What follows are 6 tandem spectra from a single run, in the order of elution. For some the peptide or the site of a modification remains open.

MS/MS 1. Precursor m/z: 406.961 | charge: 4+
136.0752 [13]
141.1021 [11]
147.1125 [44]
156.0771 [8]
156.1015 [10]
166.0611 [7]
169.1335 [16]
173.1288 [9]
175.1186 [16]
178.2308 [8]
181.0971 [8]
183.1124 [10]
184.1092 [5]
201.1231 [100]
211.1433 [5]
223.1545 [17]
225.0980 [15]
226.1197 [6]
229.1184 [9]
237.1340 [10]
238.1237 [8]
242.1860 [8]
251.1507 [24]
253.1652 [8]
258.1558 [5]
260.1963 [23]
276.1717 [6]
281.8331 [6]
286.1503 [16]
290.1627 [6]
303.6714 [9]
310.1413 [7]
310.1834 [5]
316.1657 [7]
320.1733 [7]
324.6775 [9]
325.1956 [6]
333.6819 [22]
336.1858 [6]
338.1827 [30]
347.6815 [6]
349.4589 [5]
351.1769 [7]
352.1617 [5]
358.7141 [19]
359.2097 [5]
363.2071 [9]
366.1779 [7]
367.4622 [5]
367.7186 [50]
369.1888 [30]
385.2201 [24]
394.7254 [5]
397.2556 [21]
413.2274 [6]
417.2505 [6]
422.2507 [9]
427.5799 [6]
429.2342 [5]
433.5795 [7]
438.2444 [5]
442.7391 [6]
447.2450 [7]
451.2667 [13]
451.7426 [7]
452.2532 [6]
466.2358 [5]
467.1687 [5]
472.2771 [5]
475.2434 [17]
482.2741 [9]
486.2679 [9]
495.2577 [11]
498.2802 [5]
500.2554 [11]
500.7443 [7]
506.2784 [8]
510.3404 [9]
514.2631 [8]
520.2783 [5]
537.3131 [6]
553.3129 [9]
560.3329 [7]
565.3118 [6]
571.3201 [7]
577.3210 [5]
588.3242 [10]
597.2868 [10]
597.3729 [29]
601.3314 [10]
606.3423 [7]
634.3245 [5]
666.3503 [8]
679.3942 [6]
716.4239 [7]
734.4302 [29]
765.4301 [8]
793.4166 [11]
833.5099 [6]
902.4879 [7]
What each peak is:
m/z 201.1231: a2
m/z 367.7186: y6++
m/z 147.1125: y1
m/z 338.1827: internal HSL
m/z 597.3729: y5
m/z 734.4302: y6
m/z 385.2201: b3
m/z 260.1963: y2
m/z 397.2556: y3
m/z 358.7141: y6-H2O++
m/z 475.2434: internal HSLH
m/z 451.2667: internal SLHL
m/z 793.4166: b7-H3PO4
m/z 486.2679: a4
m/z 510.3404: y4
m/z 229.1184: b2
m/z 514.2631: b4
m/z 242.1860: y2-H2O
m/z 320.1733: internal HSL-H2O
m/z 716.4239: y6-H2O
m/z 417.2505: y7++
m/z 347.6815: b6-H3PO4++
m/z 833.5099: y7
m/z 184.1092: b3-H2O++
m/z 634.3245: b11-H3PO4++
m/z 359.2097: y6-NH3++
m/z 466.2358: y11+++
ID: DIRET[Phospho]PVHSLHLK, 99%
Modified residues: phosphorylation on T5 | Theoretical neutral mass: 1623.8134 Da | Backbone bonds with an ion: 10 of 12 | Measured neutral mass: 1623.815 Da

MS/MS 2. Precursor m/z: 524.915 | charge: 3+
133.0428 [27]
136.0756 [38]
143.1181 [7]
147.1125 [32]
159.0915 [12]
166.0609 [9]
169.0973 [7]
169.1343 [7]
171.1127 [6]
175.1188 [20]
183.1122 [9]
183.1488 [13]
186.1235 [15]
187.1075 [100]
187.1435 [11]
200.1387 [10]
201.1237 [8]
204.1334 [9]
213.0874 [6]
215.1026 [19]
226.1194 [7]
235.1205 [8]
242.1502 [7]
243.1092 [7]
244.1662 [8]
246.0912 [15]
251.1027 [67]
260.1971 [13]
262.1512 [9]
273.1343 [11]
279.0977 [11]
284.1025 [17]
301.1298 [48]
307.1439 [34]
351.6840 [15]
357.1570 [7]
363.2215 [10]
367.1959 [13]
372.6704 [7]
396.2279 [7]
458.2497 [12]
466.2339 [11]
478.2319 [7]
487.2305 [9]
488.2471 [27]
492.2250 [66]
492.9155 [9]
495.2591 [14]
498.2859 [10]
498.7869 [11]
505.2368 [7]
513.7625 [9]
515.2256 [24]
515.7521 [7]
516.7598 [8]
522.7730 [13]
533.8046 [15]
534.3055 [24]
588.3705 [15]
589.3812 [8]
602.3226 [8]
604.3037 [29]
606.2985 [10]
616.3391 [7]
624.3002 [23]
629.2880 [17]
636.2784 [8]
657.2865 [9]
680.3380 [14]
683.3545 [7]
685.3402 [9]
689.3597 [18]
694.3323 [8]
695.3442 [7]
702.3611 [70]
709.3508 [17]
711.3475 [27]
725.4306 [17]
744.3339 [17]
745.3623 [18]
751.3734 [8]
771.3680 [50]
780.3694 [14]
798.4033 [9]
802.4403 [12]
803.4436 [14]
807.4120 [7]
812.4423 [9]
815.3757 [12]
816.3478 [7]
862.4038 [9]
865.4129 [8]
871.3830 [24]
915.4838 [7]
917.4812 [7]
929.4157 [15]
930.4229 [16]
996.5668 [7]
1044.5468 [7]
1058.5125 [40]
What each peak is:
m/z 187.1075: a2
m/z 702.3611: y6
m/z 492.2250: y4
m/z 1058.5125: y9
m/z 136.0756: imm(Y)
m/z 307.1439: y2
m/z 147.1125: y1
m/z 133.0428: imm(C(cam))
m/z 711.3475: b6
m/z 515.2256: b4
m/z 871.3830: b7
m/z 215.1026: b2
m/z 351.6840: y6++
m/z 487.2305: a4
m/z 685.3402: y6-NH3
m/z 683.3545: a6
m/z 357.1570: internal PVC[Carbamidomethyl]
m/z 396.2279: internal PLGQ
ID: DVYHPVC[Carbamidomethyl]PLGQC[Carbamidomethyl]K, 99%
Modified residues: carbamidomethylation on C7 and carbamidomethylation on C12 | Theoretical neutral mass: 1571.7225 Da | Backbone bonds with an ion: 7 of 12 | Measured neutral mass: 1571.723 Da
Apparently also in the isolation window: IM[Oxidation]RPDDANVAGNVHGGTILK, charge 4, m/z 524.28; its peaks: y2 260.1971, y6 588.3705, y7 725.4306, b6 744.3339, b7 815.3757, b8 929.4157

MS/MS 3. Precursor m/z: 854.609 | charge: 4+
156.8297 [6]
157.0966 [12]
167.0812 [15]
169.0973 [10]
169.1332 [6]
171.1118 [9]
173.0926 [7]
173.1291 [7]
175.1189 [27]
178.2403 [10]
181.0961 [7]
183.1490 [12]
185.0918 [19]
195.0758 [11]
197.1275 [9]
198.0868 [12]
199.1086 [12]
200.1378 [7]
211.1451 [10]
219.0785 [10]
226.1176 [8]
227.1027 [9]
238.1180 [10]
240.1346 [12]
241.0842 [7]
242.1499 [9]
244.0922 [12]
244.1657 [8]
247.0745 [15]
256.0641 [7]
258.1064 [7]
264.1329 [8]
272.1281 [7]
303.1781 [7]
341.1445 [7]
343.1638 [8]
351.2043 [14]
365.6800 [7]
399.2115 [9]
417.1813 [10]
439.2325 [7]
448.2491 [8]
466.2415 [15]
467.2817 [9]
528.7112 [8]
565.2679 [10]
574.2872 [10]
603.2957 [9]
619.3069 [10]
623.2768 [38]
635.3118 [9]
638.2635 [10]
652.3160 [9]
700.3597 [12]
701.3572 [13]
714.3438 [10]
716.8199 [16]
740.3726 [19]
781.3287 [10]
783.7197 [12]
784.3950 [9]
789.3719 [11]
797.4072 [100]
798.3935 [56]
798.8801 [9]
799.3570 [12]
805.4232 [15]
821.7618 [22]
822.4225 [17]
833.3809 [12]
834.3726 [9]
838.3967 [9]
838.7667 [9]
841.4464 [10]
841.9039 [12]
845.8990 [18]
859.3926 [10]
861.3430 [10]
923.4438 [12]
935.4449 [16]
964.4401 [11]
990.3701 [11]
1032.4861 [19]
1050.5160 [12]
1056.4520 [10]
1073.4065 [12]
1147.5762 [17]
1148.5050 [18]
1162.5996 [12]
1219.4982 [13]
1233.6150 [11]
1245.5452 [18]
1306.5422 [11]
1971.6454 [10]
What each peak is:
m/z 797.4072: y6
m/z 623.2768: y10++
m/z 175.1189: y1
m/z 1245.5452: y10
m/z 1148.5050: y9
m/z 1147.5762: y10-H3PO4
m/z 466.2415: y3
m/z 247.0745: b2
m/z 1219.4982: b10
m/z 700.3597: y5
m/z 1050.5160: y9-H3PO4
m/z 1073.4065: b9-H2O
m/z 841.9039: y15-H3PO4++
m/z 1306.5422: b11
m/z 990.3701: b8
m/z 574.2872: y10-H3PO4++
m/z 861.3430: b7
m/z 417.1813: internal SPTM
m/z 219.0785: a2
m/z 399.2115: y6++
m/z 603.2957: y4
m/z 303.1781: y2
ID: MDNEDKQETQSPTMS[Phospho]PLASPPSS[Phospho]PPHYQR, 40% or MDNEDKQETQSPTMSPLAS[Phospho]PPSS[Phospho]PPHYQR, 35% or MDNEDKQETQSPTMS[Phospho]PLASPPS[Phospho]SPPHYQR, 10% or MDNEDKQETQSPTMSPLAS[Phospho]PPS[Phospho]SPPHYQR, 5%
Measured neutral mass: 3414.407 Da

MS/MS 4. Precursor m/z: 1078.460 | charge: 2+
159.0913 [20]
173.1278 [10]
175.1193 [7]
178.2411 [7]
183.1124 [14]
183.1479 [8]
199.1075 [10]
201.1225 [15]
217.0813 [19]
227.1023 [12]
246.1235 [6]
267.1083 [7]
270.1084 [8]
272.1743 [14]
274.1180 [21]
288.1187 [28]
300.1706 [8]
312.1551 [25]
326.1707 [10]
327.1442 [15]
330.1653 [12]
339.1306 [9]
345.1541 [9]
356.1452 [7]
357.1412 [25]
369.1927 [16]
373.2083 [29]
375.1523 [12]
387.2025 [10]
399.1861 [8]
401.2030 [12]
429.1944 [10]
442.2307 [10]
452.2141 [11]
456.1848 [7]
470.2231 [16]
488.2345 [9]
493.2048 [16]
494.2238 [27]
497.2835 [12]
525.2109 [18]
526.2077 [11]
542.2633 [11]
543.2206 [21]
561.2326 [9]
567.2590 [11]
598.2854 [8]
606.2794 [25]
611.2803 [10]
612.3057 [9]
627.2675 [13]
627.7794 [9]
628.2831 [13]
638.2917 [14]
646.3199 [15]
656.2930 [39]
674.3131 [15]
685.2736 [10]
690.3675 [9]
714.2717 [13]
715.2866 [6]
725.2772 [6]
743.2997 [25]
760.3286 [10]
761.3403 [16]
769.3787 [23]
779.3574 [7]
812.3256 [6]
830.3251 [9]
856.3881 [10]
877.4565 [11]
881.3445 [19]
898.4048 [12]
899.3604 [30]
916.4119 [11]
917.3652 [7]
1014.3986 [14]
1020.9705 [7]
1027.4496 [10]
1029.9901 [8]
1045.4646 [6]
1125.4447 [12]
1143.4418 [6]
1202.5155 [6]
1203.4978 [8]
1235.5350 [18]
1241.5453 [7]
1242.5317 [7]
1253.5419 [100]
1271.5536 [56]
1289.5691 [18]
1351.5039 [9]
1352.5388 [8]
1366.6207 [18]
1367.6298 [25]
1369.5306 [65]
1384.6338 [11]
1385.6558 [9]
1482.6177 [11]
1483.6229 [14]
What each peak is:
m/z 1369.5306: y11
m/z 1271.5536: y11-H3PO4
m/z 373.2083: y3
m/z 288.1187: internal SEA
m/z 312.1551: b3-H2O
m/z 743.2997: internal PEEHYS
m/z 769.3787: b7-H2O
m/z 159.0913: imm(W)
m/z 369.1927: internal SWL-H2O
m/z 470.2231: b5-H2O
m/z 493.2048: internal PEEH
m/z 327.1442: internal ASW-H2O
m/z 674.3131: b6
m/z 201.1225: b2
m/z 646.3199: a6
m/z 1014.3986: y8
m/z 1483.6229: y12 M+1
m/z 183.1124: b2-H2O
m/z 714.2717: y6
m/z 401.2030: b4
m/z 330.1653: b3
m/z 375.1523: internal SEAS
m/z 1384.6338: y12-H3PO4
m/z 916.4119: y8-H3PO4
m/z 1482.6177: y12
m/z 685.2736: y11++
m/z 387.2025: internal SWL
m/z 442.2307: y4-H3PO4
m/z 173.1278: a2
m/z 345.1541: internal ASW
m/z 488.2345: b5
m/z 1351.5039: y11-H2O
m/z 270.1084: internal SEA-H2O
m/z 356.1452: internal PEE
m/z 779.3574: y7-H3PO4
m/z 1045.4646: y9-H3PO4
m/z 1143.4418: y9
ID: ISEASWLPEEHYSSS[Phospho]PEK, 70% or ISEASWLPEEHYSS[Phospho]SPEK, 10% or ISEASWLPEEHYS[Phospho]SSPEK, 5%
Measured neutral mass: 2154.905 Da

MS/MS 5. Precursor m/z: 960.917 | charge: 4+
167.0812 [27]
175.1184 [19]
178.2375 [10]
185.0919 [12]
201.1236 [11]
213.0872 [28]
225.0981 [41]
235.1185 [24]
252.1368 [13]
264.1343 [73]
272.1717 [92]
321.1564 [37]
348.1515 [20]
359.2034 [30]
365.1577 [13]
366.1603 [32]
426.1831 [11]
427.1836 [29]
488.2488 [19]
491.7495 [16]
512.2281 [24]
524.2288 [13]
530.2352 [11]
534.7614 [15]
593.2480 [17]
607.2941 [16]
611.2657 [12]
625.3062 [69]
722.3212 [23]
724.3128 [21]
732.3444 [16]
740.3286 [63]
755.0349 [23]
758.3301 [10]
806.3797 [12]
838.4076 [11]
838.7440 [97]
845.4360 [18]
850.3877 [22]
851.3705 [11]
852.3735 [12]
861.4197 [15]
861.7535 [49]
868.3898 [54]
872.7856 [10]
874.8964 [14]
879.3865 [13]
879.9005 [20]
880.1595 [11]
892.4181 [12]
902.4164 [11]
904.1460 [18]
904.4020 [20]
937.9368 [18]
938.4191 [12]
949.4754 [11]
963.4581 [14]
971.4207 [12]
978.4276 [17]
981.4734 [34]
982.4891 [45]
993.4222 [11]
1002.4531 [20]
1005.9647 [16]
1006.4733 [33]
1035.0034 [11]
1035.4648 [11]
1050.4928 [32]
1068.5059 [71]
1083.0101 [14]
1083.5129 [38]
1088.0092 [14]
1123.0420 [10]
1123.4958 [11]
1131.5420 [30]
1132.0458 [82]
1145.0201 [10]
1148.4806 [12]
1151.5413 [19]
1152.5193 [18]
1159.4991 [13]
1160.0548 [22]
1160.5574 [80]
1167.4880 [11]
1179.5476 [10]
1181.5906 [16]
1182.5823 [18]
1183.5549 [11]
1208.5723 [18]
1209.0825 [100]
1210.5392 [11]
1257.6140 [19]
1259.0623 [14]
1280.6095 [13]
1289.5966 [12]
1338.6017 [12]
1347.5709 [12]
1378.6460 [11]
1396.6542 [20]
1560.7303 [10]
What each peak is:
m/z 272.1717: y2
m/z 1068.5059: y9
m/z 625.3062: y5
m/z 740.3286: y6
m/z 868.3898: y7
m/z 981.4734: y8
m/z 1006.4733: y18++ M+1
m/z 366.1603: b3
m/z 1050.4928: y9-H2O
m/z 359.2034: y3
m/z 427.1836: internal PDVD
m/z 722.3212: y6-H2O
m/z 850.3877: y7-H2O
m/z 348.1515: b3-H2O
m/z 175.1184: y1
m/z 488.2488: y4
m/z 593.2480: b6-H2O
m/z 607.2941: y5-H2O
m/z 1181.5906: y10
m/z 1005.9647: y18++
m/z 534.7614: y9++
m/z 963.4581: y8-H2O
m/z 524.2288: b5
m/z 852.3735: y7-NH3 M+1
m/z 611.2657: b6
m/z 851.3705: y7-NH3
m/z 426.1831: y7-NH3++
m/z 758.3301: b7
ID: MPHSASFPDVDTTS[Phospho]NYHAQDYGSALSLQDHESPR, 30% or MPHSASFPDVDT[Phospho]TSNYHAQDYGSALSLQDHESPR, 25% or MPHSASFPDVDTT[Phospho]SNYHAQDYGSALSLQDHESPR, 20% or MPHSAS[Phospho]FPDVDTTSNYHAQDYGSALSLQDHESPR, 5%
Measured neutral mass: 3839.639 Da

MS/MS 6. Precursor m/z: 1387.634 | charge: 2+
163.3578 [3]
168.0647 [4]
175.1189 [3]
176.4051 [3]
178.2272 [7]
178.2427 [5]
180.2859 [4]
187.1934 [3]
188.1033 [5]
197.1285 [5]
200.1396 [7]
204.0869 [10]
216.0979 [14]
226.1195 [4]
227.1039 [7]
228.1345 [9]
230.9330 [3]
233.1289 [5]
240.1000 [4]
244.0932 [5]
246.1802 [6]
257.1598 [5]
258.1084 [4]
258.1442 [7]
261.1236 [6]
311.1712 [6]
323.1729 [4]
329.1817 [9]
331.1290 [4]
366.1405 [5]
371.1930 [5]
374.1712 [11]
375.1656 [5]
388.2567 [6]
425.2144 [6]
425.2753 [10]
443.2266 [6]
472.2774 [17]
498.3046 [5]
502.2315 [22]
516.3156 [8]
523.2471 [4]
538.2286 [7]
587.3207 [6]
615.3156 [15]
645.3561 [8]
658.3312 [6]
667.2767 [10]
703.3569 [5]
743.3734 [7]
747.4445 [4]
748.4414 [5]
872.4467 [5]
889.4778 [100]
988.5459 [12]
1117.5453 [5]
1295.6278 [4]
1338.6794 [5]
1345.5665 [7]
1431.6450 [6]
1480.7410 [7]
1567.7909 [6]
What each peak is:
m/z 889.4778: y7
m/z 502.2315: internal PFEQ
m/z 615.3156: internal PFEQI
m/z 216.0979: b2
m/z 988.5459: y8
m/z 374.1712: internal PFE
m/z 667.2767: internal PYYNE
m/z 228.1345: internal LN
m/z 329.1817: b3
m/z 516.3156: y4
m/z 645.3561: y5
m/z 538.2286: internal NPYY
m/z 200.1396: internal LN-CO
m/z 743.3734: internal PFEQIQ
m/z 258.1442: y2-NH3
m/z 1480.7410: y12-H3PO4
m/z 261.1236: internal PY
m/z 388.2567: y3
m/z 425.2144: b4-H2O
m/z 1567.7909: y13-H3PO4
m/z 311.1712: b3-H2O
m/z 443.2266: b4
m/z 1431.6450: y11
m/z 872.4467: y7-NH3
m/z 498.3046: y4-H2O
m/z 244.0932: internal NE
m/z 188.1033: a2
m/z 375.1656: internal NPY
m/z 257.1598: y2-H2O
m/z 371.1930: internal EQI
m/z 197.1285: internal VP
m/z 233.1289: internal PY-CO
m/z 523.2471: b5-NH3
m/z 240.1000: internal EQ-H2O
m/z 258.1084: internal EQ
ID: NTLNPYYNESFS[Phospho]FEVPFEQIQK, 85%
Modified residues: phosphorylation on S12 | Theoretical neutral mass: 2773.2313 Da | Backbone bonds with an ion: 9 of 21 | Measured neutral mass: 2773.253 Da

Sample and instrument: Sample source (organism): Mus musculus. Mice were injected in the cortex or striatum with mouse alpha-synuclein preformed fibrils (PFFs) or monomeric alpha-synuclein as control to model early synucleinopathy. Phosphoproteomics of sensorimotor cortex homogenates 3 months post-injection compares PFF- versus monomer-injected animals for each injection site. The sample: strain: C57; material: sensorimotor cortex homogenate; treatment: alpha-synuclein preformed fibrils; time: 3 months post-injection; extract: phosphopeptide enrichment (PolyMAC). The digest was prepared with trypsin. The peptide ions were fragmented by HCD; the mass spectrometer was Orbitrap Fusion Lumos.